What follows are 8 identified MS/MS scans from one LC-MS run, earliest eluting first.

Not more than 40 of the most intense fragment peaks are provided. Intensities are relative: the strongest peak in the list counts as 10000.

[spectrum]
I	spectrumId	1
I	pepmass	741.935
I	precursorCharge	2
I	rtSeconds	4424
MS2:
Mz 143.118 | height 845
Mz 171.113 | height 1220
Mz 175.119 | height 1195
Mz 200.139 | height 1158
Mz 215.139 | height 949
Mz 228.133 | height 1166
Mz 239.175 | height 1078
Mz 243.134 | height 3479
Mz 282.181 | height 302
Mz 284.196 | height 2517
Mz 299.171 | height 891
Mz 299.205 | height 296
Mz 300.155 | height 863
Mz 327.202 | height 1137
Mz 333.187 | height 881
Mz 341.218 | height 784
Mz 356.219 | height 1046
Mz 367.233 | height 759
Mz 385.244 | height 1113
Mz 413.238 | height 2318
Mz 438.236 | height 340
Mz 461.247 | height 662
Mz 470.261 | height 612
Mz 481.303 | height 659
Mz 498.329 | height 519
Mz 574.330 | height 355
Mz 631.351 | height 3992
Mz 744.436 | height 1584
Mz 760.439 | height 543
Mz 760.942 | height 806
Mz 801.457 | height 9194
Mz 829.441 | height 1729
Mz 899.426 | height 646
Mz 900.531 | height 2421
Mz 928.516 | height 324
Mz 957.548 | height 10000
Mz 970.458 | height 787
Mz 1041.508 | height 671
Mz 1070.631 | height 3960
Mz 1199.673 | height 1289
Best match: GLLELGVGLGLQSAR 99%
PTMs: none
Molecular formula: C65H115N19O20
Matched intensity: 83%
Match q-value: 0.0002
Source protein: Cell wall synthesis protein CwsA (cwsA, P9WJF3)
Measured neutral mass: 1481.855 Da
Peak annotations:
- 175.119: y1 +R
- 333.187: y3 +SA
- 461.247: y4 +Q
- 574.330: y5 +L
- 631.351: y6 +G
- 744.436: y7 +L
- 801.457: y8 +G
- 900.531: y9 +V
- 957.548: y10 +G
- 1070.631: y11 +L
- 1199.673: y12 +E
- 171.113: b2 +GL
- 284.196: b3 +L
- 413.238: b4 +E
- 143.118: a2
- 385.244: a4
- 215.139: int. LE-CO
- 228.133: int. GLG
- 243.134: int. LE
- 299.171: int. GLQ
- 300.155: int. ELG
- 327.202: int. LGVG
- 341.218: int. GLGL
- 356.219: int. LLE

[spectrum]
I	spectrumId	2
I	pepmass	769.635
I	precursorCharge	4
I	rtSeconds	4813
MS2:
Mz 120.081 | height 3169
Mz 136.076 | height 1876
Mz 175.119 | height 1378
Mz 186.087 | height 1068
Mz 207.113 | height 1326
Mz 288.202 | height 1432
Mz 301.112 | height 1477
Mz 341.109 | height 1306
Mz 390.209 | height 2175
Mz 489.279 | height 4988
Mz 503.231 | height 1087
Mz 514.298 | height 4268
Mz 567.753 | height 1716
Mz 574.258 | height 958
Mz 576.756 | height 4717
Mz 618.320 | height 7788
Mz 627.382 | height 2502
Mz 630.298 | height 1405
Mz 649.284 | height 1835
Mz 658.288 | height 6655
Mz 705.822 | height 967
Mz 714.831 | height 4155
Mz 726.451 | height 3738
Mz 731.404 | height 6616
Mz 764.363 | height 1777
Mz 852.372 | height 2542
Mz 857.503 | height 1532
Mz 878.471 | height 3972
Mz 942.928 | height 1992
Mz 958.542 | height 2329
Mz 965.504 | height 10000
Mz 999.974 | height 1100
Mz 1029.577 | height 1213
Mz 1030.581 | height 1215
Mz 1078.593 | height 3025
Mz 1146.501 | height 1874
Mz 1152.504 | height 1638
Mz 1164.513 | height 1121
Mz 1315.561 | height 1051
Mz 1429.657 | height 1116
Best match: EAHYHGAGTVEYLVGQDGLISFLEVNTR 90%
PTMs: none
Molecular formula: C137H207N37O44
Matched intensity: 71%
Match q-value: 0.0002
Source protein: Biotin-dependent acyl-coenzyme A carboxylase alpha3 subunit (accA3, P96890)
Measured neutral mass: 3074.511 Da
Peak annotations:
- 175.119: y1 +R
- 390.209: y3 +NT
- 489.279: y4 +V
- 618.320: y5 +E
- 731.404: y6 +L
- 878.471: y7 +F
- 965.504: y8 +S
- 1078.593: y9 +I
- 1152.504: b11
- 576.756: b11^2
- 1315.561: b12 +Y
- 658.288: b12^2
- 714.831: b13^2 +L
- 764.363: b14^2 +V
- 942.928: b18^2
- 503.231: b10-H2O^2
- 567.753: b11-H2O^2
- 649.284: b12-H2O^2
- 705.822: b13-H2O^2
- 186.087: int. GQ
- 301.112: int. GQD
- 120.081: imm F
- 136.076: imm Y

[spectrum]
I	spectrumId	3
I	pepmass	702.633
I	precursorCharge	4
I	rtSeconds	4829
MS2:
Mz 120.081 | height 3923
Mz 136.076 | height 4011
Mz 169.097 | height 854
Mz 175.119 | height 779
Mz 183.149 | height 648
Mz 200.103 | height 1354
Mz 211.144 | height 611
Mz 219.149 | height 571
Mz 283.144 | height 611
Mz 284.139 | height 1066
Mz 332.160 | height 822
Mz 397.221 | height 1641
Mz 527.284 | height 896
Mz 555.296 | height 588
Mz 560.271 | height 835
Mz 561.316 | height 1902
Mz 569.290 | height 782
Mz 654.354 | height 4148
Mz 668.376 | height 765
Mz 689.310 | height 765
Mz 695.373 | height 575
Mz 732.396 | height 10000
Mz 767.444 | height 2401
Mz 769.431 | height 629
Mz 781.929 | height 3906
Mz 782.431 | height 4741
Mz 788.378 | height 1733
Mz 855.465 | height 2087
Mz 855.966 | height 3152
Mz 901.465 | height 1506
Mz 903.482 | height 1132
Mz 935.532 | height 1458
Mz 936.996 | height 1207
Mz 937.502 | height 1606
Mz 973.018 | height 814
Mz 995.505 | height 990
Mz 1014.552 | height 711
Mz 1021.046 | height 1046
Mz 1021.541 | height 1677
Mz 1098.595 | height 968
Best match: LPWLSAVPAYFVGVGVRPEHAPAFAR 99%
PTMs: none
Molecular formula: C135H199N35O31
Matched intensity: 82%
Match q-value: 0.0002
Measured neutral mass: 2806.503 Da
Peak annotations:
- 175.119: y1 +R
- 561.316: y5
- 995.505: y9
- 654.354: y12^2 +GVR
- 732.396: y14^2 +GV
- 781.929: y15^2 +V
- 855.465: y16^2 +F
- 936.996: y17^2 +Y
- 1021.046: y19^2 +PA
- 211.144: b2 +LP
- 397.221: b3 +W
- 668.376: b6 +LSA
- 767.444: b7 +V
- 935.532: b9 +PA
- 1098.595: b10 +Y
- 695.373: y13-NH3^2
- 183.149: a2
- 169.097: int. PA
- 284.139: int. PW
- 332.160: int. PAY
- 555.296: int. PWLSA
- 120.081: imm F
- 136.076: imm Y
- 782.431: y15^2 isotope
- 855.966: y16^2 isotope
- 937.502: y17^2 isotope
- 1021.541: y19^2 isotope

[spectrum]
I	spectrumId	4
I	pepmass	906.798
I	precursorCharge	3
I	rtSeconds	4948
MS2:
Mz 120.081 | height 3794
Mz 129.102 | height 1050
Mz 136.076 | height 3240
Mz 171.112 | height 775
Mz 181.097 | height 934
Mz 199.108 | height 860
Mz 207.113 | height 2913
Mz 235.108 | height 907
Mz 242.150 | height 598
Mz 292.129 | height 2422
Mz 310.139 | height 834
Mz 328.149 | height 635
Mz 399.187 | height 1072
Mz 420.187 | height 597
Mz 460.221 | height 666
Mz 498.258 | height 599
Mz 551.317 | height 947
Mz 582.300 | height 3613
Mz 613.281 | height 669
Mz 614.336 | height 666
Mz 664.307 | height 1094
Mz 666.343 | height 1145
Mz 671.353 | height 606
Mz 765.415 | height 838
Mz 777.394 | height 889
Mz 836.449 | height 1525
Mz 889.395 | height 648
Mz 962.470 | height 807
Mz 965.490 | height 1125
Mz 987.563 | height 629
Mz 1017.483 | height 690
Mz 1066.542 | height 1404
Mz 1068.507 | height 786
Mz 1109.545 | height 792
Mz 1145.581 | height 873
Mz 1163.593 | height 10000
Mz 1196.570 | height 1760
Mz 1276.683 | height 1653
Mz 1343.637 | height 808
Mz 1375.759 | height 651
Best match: AYGPAGFLQYQFVIPTEAVDEFKK 99%
PTMs: none
Molecular formula: C130H188N28O36
Matched intensity: 93%
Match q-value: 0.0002
Source protein: Decaprenylphosphoryl-beta-D-ribose oxidase (dprE1, P9WJF1)
Measured neutral mass: 2717.372 Da
Peak annotations:
- 551.317: y4
- 666.343: y5 +D
- 765.415: y6 +V
- 836.449: y7 +A
- 965.490: y8 +E
- 1066.542: y9 +T
- 1163.593: y10 +P
- 582.300: y10^2
- 1276.683: y11 +I
- 1375.759: y12 +V
- 235.108: b2 +AY
- 292.129: b3 +G
- 460.221: b5 +PA
- 664.307: b7 +GF
- 777.394: b8 +L
- 1068.507: b10 +QY
- 1196.570: b11 +Q
- 1343.637: b12 +F
- 129.102: y1-H2O
- 1145.581: y10-H2O
- 207.113: a2
- 171.112: int. AV
- 181.097: int. PT-H2O
- 199.108: int. PT
- 242.150: int. LQ
- 310.139: int. PTE-H2O
- 328.149: int. PTE
- 399.187: int. PTEA
- 420.187: int. QYQ
- 498.258: int. PTEAV
- 613.281: int. PTEAVD
- 614.336: int. PAGFLQ
- 120.081: imm F
- 136.076: imm Y

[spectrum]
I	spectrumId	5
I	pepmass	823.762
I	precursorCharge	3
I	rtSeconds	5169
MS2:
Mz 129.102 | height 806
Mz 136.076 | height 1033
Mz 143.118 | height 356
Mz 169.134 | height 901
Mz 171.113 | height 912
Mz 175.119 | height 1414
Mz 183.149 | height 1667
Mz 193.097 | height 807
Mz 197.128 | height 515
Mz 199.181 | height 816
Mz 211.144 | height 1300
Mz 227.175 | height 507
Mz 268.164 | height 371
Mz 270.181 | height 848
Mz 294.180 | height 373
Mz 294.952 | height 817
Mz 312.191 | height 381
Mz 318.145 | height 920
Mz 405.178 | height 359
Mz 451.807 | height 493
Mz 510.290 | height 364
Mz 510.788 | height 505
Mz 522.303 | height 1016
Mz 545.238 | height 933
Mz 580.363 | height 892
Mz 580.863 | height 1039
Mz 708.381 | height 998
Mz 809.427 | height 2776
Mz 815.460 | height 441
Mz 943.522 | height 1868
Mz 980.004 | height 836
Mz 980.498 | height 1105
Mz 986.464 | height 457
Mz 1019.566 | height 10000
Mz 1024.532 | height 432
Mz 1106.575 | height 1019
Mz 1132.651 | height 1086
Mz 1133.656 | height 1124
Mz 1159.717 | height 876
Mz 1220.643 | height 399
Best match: GYPVSSAPYGSASILPITWAYIR 90%
PTMs: none
Molecular formula: C117H173N27O32
Matched intensity: 65%
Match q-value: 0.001
Source protein: Probable glycine dehydrogenase (decarboxylating) (gcvP, P9WN53)
Measured neutral mass: 2468.264 Da
Peak annotations:
- 175.119: y1 +R
- 522.303: y4 +AYI
- 708.381: y5 +W
- 809.427: y6 +T
- 1019.566: y8 +PI
- 510.290: y8^2
- 1132.651: y9 +L
- 318.145: b3 +GYP
- 193.097: a2
- 169.134: int. PV-CO
- 183.149: int. LP-CO
- 197.128: int. PV
- 199.181: int. IL-CO
- 211.144: int. LP
- 227.175: int. IL
- 294.180: int. PIT-H2O
- 312.191: int. PIT
- 405.178: int. PYGS
- 136.076: imm Y
- 1133.656: y9 isotope

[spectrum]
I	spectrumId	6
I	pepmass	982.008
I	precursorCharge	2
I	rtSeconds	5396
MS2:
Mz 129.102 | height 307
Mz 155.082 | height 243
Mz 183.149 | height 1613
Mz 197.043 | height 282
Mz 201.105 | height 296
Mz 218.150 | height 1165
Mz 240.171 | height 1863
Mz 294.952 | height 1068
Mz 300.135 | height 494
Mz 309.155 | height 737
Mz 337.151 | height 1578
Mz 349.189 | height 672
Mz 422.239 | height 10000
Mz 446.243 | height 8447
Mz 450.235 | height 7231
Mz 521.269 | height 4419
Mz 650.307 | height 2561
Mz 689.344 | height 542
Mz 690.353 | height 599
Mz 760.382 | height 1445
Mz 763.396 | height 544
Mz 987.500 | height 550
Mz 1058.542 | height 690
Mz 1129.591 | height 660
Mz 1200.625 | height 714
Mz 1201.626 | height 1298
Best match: (pyro)-QAGPIAEIAAANIAGWPMAK 99%
PTMs: cyclisation to pyroglutamate on the N-terminus
Molecular formula: C89H139N23O25S
Matched intensity: 86%
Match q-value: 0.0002
Source protein: Putative cytochrome P450 135B1 (cyp135B1, P9WPM9)
Measured neutral mass: 1962.001 Da
Peak annotations:
- 218.150: y2 +AK
- 349.189: y3 +M
- 446.243: y4 +P
- 689.344: y6 +GW
- 760.382: y7 +A
- 987.500: y9 +NI
- 1058.542: y10 +A
- 1129.591: y11 +A
- 1200.625: y12 +A
- 337.151: b4
- 450.235: b5 +I
- 521.269: b6 +A
- 650.307: b7 +E
- 763.396: b8 +I
- 129.102: y1-H2O
- 155.082: a2
- 309.155: a4
- 422.239: a5
- 300.135: int. PMA

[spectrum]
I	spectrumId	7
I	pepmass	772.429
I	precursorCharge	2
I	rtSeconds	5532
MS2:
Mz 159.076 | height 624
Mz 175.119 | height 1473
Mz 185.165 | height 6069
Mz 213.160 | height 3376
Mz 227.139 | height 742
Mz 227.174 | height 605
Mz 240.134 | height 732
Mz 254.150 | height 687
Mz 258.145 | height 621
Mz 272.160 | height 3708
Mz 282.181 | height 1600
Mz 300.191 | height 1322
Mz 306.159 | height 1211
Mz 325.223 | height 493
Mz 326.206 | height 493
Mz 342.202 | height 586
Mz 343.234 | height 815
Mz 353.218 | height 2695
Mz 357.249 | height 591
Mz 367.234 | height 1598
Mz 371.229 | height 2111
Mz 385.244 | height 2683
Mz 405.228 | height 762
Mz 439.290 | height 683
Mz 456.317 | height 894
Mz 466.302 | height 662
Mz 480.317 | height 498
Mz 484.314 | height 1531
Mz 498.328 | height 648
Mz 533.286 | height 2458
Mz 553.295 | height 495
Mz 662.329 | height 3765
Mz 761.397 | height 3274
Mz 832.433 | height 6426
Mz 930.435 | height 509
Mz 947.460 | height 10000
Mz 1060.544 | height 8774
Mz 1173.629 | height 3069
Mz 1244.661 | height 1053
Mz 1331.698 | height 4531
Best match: LVSALLDAVEQVMR 99%
PTMs: none
Molecular formula: C67H118N18O21S
Matched intensity: 93%
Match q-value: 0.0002
Source protein: Aminoglycoside 2'-N-acetyltransferase (aac, P9WQG9)
Measured neutral mass: 1542.843 Da
Peak annotations:
- 175.119: y1 +R
- 306.159: y2 +M
- 405.228: y3 +V
- 533.286: y4 +Q
- 662.329: y5 +E
- 761.397: y6 +V
- 832.433: y7 +A
- 947.460: y8 +D
- 1060.544: y9 +L
- 1173.629: y10 +L
- 1244.661: y11 +A
- 1331.698: y12 +S
- 213.160: b2 +LV
- 300.191: b3 +S
- 371.229: b4 +A
- 484.314: b5 +L
- 930.435: y8-NH3
- 282.181: b3-H2O
- 353.218: b4-H2O
- 466.302: b5-H2O
- 185.165: a2
- 343.234: a4
- 456.317: a5
- 159.076: int. SA
- 227.174: int. LL
- 240.134: int. VSA-H2O
- 254.150: int. SAL-H2O
- 258.145: int. VSA
- 272.160: int. SAL
- 342.202: int. LLD
- 385.244: int. SALL

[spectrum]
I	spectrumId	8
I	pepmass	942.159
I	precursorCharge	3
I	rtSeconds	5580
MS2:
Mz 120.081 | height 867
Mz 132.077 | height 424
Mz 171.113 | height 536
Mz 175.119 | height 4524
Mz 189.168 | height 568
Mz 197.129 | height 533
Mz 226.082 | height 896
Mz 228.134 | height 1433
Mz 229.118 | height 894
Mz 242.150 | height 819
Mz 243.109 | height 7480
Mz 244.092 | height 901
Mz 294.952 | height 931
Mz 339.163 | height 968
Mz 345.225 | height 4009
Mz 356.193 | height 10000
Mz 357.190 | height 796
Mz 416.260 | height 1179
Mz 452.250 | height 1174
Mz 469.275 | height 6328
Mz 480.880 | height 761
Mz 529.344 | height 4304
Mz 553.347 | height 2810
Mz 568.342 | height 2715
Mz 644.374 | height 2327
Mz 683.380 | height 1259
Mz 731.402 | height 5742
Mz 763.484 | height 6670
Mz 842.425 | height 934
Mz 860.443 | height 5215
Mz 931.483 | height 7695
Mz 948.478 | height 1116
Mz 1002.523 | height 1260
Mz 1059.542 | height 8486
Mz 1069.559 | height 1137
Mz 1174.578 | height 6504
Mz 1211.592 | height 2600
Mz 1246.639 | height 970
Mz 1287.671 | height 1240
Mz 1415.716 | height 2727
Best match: NQLLVDLGSELNLGAIDGAAESDLAGLR 99%
PTMs: none
Molecular formula: C120H202N34O44
Matched intensity: 84%
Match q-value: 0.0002
Measured neutral mass: 2823.455 Da
Peak annotations:
- 175.119: y1 +R
- 345.225: y3 +GL
- 416.260: y4 +A
- 529.344: y5 +L
- 644.374: y6 +D
- 731.402: y7 +S
- 860.443: y8 +E
- 931.483: y9 +A
- 1002.523: y10 +A
- 1059.542: y11 +G
- 1174.578: y12 +D
- 1287.671: y13 +I
- 1415.716: y15 +GA
- 243.109: b2 +NQ
- 356.193: b3 +L
- 469.275: b4 +L
- 568.342: b5 +V
- 683.380: b6 +D
- 1069.559: b10
- 842.425: y8-H2O
- 226.082: b2-NH3
- 339.163: b3-NH3
- 452.250: b4-NH3
- 171.113: int. LG
- 228.134: int. LN
- 229.118: int. DL
- 242.150: int. QL
- 244.092: int. DGA
- 357.190: b3 isotope

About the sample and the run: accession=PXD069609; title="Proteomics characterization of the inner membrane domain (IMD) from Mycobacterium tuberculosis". Sample: Mycobacterium tuberculosis TBR27. The sample: material: inner membrane domain fraction; medium: Middlebrook 7H9 with OADC. Proteins were subjected to digestion with trypsin. Data acquired on Q Exactive.